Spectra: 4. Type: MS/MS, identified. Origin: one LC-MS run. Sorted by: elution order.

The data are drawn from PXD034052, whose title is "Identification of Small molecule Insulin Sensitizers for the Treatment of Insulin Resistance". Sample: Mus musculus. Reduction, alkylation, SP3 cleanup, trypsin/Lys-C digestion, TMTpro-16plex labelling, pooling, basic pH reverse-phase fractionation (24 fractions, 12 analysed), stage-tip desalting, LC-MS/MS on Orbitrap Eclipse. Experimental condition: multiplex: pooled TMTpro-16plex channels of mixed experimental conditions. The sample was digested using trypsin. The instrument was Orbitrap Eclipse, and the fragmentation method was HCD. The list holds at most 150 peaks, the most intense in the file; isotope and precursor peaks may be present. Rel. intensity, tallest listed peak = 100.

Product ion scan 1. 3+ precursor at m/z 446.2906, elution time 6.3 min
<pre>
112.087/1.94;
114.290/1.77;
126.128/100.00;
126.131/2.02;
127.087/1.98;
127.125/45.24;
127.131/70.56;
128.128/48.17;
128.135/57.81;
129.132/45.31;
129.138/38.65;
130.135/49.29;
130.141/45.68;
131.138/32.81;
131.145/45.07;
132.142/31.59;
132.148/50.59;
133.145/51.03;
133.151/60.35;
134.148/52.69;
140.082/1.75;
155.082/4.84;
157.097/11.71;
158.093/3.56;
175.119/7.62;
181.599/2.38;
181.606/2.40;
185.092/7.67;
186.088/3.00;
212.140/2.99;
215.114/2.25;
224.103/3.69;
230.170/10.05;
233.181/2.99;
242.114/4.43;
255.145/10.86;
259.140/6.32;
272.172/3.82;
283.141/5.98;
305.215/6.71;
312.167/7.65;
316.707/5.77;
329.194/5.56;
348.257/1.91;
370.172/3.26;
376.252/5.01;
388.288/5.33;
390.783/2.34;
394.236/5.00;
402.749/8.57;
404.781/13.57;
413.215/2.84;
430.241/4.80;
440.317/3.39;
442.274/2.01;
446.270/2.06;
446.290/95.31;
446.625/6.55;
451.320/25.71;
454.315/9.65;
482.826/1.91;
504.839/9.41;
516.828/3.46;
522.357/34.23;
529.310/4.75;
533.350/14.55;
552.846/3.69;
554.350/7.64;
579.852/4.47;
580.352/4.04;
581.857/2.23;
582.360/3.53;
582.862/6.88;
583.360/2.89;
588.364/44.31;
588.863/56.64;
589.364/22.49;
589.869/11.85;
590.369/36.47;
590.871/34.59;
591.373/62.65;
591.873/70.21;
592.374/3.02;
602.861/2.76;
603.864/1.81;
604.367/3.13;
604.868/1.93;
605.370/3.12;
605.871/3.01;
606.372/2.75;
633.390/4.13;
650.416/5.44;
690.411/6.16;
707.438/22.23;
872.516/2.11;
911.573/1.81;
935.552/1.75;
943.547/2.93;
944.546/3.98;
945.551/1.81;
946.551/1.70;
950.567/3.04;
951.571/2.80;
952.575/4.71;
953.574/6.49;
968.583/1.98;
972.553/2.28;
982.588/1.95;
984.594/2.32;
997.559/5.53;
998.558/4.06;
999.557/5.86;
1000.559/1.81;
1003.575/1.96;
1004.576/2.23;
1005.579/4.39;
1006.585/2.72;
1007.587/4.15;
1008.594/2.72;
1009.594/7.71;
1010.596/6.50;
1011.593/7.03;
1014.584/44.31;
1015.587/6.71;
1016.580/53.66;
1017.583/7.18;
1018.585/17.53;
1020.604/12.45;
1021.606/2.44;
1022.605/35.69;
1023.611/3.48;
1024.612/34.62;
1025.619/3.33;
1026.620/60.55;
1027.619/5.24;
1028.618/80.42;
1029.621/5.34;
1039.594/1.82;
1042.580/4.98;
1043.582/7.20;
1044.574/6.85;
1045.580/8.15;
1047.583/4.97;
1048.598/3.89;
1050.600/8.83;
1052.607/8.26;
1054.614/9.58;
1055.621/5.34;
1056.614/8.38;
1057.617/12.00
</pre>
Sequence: [+304.2071]-AK[+304.2071]VTGPR (prob. 90%)
Calculated mass: 1335.8484 Da; Bond coverage: 6 of 6
What each peak is: 126.128 reporter ion; 446.290 p+++; 127.131 reporter ion; 133.151 reporter ion; 128.135 reporter ion; 134.148 reporter ion; 133.145 reporter ion; 132.148 reporter ion; 130.135 reporter ion; 128.128 reporter ion; 130.141 reporter ion; 129.132 reporter ion; 127.125 reporter ion; 131.145 reporter ion; 129.138 reporter ion; 131.138 reporter ion; 132.142 reporter ion; 533.350 b5++; 404.781 b2++; 255.145 y2-NH3; 454.315 b3++; 504.839 b4++; 312.167 y3-NH3; 175.119 y1; 305.215 tag ion; 446.625 p+++ M+1; 329.194 y3; 376.252 b1; 430.241 y4; 529.310 y5; 272.172 y2; 158.093 y1-NH3; 413.215 y4-NH3; 126.131 reporter ion; 112.087 imm(R-NH3); 348.257 a1

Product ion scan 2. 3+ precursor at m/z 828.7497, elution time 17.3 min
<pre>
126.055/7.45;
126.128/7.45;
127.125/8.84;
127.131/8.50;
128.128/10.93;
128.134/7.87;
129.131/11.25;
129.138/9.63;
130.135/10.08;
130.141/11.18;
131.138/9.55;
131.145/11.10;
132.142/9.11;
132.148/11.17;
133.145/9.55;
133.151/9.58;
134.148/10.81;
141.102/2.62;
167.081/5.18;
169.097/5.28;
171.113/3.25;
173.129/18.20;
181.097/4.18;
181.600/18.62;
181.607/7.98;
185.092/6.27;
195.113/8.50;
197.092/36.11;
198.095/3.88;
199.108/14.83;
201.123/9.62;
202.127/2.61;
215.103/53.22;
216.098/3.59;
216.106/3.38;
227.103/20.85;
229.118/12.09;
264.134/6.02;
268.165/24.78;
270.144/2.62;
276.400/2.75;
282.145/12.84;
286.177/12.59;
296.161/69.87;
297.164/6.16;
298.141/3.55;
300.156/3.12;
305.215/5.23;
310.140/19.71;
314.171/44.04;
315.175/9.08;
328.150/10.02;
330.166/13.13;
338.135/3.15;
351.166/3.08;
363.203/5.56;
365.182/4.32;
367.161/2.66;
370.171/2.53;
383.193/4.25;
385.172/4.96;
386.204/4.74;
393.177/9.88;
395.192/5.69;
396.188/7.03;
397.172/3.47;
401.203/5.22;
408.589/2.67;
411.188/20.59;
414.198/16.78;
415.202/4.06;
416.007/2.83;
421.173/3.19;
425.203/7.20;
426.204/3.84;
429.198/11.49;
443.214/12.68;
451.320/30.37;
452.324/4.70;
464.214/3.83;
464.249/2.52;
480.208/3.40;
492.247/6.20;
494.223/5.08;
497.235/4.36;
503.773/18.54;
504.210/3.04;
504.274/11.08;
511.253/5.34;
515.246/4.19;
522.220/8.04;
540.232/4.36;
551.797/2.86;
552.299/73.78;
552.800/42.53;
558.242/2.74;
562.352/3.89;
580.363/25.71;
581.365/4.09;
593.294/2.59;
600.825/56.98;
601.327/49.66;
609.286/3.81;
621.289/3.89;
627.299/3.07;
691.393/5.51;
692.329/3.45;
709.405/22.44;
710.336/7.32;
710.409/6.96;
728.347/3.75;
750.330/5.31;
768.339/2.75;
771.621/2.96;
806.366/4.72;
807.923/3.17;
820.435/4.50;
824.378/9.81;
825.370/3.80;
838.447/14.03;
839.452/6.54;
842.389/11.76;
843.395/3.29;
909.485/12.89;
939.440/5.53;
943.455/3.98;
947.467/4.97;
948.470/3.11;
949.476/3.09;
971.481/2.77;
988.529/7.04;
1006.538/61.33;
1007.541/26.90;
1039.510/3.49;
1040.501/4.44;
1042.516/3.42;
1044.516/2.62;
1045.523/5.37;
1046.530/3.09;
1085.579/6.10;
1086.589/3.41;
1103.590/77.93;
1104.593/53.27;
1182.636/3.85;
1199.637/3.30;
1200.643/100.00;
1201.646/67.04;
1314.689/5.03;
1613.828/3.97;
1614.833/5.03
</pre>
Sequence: [+42.0106]-ATVEPETTPTTNPPPAEEEK[+304.2071] (prob. 99%)
Calculated mass: 2483.2240 Da; Bond coverage: 13 of 19
What each peak is: 1200.643 y8; 1103.590 y7; 552.299 y7++; 296.161 b3-H2O; 1201.646 y8 M+1; 1006.538 y6; 600.825 y8++; 1104.593 y7 M+1; 215.103 b2; 601.327 y8++ M+1; 314.171 b3; 552.800 y7++ M+1; 197.092 b2-H2O; 451.320 y1; 1007.541 y6 M+1; 580.363 y2; 709.405 y3; 227.103 int. EP; 310.140 int. PET-H2O; 503.773 y6++; 173.129 int. TV-CO; 414.198 int. PTTN; 199.108 int. TP; 838.447 y4; 330.166 int. TVE; 909.485 y5; 282.145 int. TTP-H2O; 443.214 b4; 286.177 a3; 229.118 int. VE; 429.198 int. PETT; 129.131 reporter ion; 130.141 reporter ion; 132.148 reporter ion; 131.145 reporter ion; 504.274 y6++ M+1; 128.128 reporter ion; 134.148 reporter ion; 130.135 reporter ion; 328.150 int. PET; 129.138 reporter ion; 201.123 int. TV; 133.151 reporter ion; 131.138 reporter ion; 133.145 reporter ion; 132.142 reporter ion; 315.175 b3 M+1; 127.125 reporter ion; 127.131 reporter ion; 195.113 int. PP; 128.134 reporter ion; 126.128 reporter ion; 425.203 b4-H2O; 988.529 y6-H2O; 710.409 y3 M+1; 839.452 y4 M+1; 492.247 int. PPPAE; 297.164 b3-H2O M+1; 1085.579 y7-H2O; 395.192 int. PPAE; 363.203 int. PPPA; 691.393 y3-H2O; 511.253 int. PTTNP; 169.097 int. PA; 305.215 tag ion; 401.203 int. TTPT; 1314.689 y9; 1614.833 y12 M+1; 452.324 y1 M+1; 820.435 y4-H2O; 181.097 int. TP-H2O; 581.365 y2 M+1; 415.202 int. PTTN M+1; 1613.828 y12; 621.289 int. PPPAEE; 562.352 y2-H2O; 198.095 b2-H2O M+1; 1182.636 y8-H2O; 426.204 b4-H2O M+1; 216.098 int. TN; 298.141 int. PAE; 1086.589 y7-H2O M+1; 216.106 b2 M+1; 171.113 int. TP-CO; 300.156 int. TTP; 627.299 int. PETTPT; 141.102 int. PA-CO; 202.127 int. TV M+1

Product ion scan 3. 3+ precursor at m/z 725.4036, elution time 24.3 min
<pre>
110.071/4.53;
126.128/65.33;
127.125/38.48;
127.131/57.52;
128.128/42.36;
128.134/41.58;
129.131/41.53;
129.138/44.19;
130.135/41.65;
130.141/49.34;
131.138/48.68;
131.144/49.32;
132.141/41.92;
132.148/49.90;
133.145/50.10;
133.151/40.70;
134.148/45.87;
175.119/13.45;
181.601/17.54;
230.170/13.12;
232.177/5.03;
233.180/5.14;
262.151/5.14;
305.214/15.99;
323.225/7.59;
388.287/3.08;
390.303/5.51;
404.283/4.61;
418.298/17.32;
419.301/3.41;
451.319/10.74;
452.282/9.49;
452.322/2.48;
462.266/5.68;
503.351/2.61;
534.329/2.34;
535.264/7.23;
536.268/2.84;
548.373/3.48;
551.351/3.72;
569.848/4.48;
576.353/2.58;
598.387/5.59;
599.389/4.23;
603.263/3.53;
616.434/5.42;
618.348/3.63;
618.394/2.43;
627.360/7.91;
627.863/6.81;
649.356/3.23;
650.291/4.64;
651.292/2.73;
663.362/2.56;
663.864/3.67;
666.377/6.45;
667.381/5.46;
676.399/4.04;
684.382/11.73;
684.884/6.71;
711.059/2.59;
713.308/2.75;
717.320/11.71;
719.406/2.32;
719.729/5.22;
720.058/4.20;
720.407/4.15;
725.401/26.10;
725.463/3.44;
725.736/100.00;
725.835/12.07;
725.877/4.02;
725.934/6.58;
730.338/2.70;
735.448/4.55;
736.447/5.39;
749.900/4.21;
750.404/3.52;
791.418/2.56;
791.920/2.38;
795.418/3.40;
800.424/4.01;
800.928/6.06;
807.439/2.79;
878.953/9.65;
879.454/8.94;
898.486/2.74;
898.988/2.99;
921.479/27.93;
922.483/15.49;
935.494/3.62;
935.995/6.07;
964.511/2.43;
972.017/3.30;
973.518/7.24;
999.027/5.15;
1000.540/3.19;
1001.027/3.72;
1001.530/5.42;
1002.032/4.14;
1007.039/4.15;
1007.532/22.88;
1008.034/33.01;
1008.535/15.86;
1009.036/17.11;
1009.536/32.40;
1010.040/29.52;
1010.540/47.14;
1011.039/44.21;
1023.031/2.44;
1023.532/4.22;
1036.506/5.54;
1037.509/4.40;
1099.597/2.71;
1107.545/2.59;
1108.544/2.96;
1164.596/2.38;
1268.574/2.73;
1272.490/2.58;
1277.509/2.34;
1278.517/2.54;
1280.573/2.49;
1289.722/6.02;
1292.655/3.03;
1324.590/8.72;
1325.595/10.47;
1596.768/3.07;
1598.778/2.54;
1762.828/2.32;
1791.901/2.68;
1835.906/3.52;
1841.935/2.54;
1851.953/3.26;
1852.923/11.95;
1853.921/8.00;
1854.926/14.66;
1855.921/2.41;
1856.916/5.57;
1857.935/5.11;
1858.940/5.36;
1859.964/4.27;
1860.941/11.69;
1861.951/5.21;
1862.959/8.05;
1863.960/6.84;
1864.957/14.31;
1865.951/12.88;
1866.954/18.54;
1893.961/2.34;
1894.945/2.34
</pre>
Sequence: [+304.2071]-IK[+304.2071]GC[+57.0215]ADNMTLTVSR (prob. 99%)
Calculated mass: 2173.1844 Da; Bond coverage: 11 of 13
What each peak is: 126.128 reporter ion; 127.131 reporter ion; 133.145 reporter ion; 132.148 reporter ion; 130.141 reporter ion; 131.144 reporter ion; 131.138 reporter ion; 134.148 reporter ion; 129.138 reporter ion; 128.128 reporter ion; 132.141 reporter ion; 130.135 reporter ion; 128.134 reporter ion; 129.131 reporter ion; 133.151 reporter ion; 127.125 reporter ion; 921.479 y8; 725.401 p+++; 418.298 b1; 305.214 tag ion; 922.483 y8 M+1; 175.119 y1; 684.382 b7++; 1325.595 y12 M+1; 878.953 y13++; 879.454 y13++ M+1; 1324.590 y12; 627.360 b6++; 627.863 b6++ M+1; 684.884 b7++ M+1; 800.928 b9++ M+1; 462.266 y4; 1036.506 y9; 390.303 a1; 719.729 p-NH3+++; 262.151 y2; 569.848 b5++; 1037.509 y9 M+1; 749.900 b8++; 720.058 p-NH3+++ M+1; 676.399 y6; 800.424 b9++; 750.404 b8++ M+1; 419.301 b1 M+1; 1000.540 b13++; 898.988 b11-H2O++ M+1; 1108.544 y10 M+1; 807.439 y7; 898.486 b11-H2O++; 1107.545 y10; 791.418 b9-H2O++; 791.920 b9-H2O++ M+1; 534.329 b4++

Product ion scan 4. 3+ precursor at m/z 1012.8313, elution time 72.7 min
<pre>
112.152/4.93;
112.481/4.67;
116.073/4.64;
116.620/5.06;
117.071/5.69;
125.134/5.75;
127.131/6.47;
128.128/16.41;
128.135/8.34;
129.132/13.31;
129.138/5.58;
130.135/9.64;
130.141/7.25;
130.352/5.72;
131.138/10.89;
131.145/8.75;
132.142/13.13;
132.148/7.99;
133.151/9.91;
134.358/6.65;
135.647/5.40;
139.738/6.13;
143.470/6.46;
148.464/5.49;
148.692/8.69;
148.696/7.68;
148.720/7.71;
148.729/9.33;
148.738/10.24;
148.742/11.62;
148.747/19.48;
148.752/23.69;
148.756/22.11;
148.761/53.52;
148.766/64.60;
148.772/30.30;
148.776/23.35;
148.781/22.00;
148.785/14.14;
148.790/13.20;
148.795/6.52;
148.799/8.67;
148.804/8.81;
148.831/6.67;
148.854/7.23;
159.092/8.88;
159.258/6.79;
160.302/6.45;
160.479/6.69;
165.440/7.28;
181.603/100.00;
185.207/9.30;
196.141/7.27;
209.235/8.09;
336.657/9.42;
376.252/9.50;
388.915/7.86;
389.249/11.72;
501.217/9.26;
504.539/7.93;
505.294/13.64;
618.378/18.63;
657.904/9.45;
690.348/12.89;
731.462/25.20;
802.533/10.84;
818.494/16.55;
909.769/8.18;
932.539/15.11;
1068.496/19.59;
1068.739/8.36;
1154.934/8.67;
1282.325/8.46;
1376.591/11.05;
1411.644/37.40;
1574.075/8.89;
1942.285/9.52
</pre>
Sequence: [+304.2071]-AEILSNWNM[+15.9949]FVGSQATNYGEDLTR (prob. 90%)
Calculated mass: 3035.4619 Da; Bond coverage: 10 of 23
What each peak is: 1411.644 y13; 731.462 b4; 1068.496 y9; 618.378 b3; 818.494 b5; 128.128 reporter ion; 932.539 b6; 505.294 b2; 129.132 reporter ion; 132.142 reporter ion; 690.348 y6; 389.249 y3; 131.138 reporter ion; 133.151 reporter ion; 130.135 reporter ion; 376.252 b1; 159.092 imm(W); 131.145 reporter ion; 128.135 reporter ion; 132.148 reporter ion; 130.141 reporter ion; 127.131 reporter ion; 129.138 reporter ion